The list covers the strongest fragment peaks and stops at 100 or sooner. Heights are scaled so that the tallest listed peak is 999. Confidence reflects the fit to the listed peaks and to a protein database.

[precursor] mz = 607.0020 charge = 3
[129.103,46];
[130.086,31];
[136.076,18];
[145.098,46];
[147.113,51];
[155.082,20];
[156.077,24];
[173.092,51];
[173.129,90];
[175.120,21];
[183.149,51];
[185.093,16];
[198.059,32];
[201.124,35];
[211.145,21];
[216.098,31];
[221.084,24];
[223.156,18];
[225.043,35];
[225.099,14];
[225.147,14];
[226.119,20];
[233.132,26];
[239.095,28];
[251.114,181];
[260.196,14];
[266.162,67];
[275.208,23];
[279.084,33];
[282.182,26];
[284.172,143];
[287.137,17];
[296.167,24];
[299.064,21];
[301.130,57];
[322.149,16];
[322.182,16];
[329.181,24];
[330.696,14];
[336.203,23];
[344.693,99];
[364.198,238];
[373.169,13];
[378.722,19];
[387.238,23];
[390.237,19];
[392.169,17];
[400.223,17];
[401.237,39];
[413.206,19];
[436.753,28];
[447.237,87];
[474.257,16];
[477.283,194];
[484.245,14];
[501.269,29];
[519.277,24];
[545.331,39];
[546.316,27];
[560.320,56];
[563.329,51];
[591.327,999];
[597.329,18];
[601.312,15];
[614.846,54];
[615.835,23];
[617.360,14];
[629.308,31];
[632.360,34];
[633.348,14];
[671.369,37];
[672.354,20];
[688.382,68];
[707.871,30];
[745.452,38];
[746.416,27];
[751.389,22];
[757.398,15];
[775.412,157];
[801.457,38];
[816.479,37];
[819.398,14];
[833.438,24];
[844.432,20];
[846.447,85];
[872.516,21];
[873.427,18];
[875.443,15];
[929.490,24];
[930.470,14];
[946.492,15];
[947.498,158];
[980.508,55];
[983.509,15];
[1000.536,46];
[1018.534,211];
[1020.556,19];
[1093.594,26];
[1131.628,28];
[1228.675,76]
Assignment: [Acetyl]-AHLLNPLATASQLYHK
Chance of being right: 99%
Modifications: acetylation on the N-terminus
Calculated mass: 1817.9788 Da
Precursor mass error: +2.9 ppm
Intensity explained: 71%
Cleavages seen: 14 of 15
Protein match: Cyclin N-terminal domain-containing protein (FUG_LOCUS356167, A0A2H3FLB5)
Order not shown by the fragments: A1-H2
Matched peaks: 129.103 (y1-H2O+); 130.086 (y1-NH3+); 136.076 (Y immonium); 145.098 (int. AT-CO); 147.113 (y1+); 155.082 (int. AT-H2O); 173.092 (int. AT); 183.149 (int. PL-CO); 211.145 (int. PL); 216.098 (int. SQ); 251.114 (b2+); 266.162 (y2-H2O+); 282.182 (int. PLA); 284.172 (y2+); 287.137 (int. ASQ); 296.167 (b5++); 301.130 (int. YH); 329.181 (int. SQL); 336.203 (a3+); 344.693 (b6++); 364.198 (b3+); 400.223 (int. ASQL); 401.237 (b7++); 436.753 (b8++); 447.237 (y3+); 474.257 (y8++); 477.283 (b4+); 560.320 (y4+); 563.329 (a5+); 591.327 (b5+); 688.382 (b6+); 757.398 (y6-H2O+); 775.412 (y6+); 801.457 (b7+); 846.447 (y7+); 929.490 (y8-H2O+); 930.470 (y8-NH3+); 947.498 (y8+); 1018.534 (y9+); 1131.628 (b11+); 1228.675 (y11+)
Probably co-isolated: SLMM[Oxidation]LPSDIALIEDKK [z=3] - 201.124 (b2+); 275.208 (y2+); 390.237 (y3+); 519.277 (y4+); 632.360 (y5+); 745.452 (y6+)

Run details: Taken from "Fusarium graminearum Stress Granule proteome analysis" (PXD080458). Sampled organism(s): Fusarium graminearum. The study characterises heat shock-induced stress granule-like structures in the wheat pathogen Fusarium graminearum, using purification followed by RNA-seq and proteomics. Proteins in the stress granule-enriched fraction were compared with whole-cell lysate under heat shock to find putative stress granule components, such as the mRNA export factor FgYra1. Sample conditions: extract: stress granule-enriched fraction. Enzyme: trypsin. MS used: Q Exactive.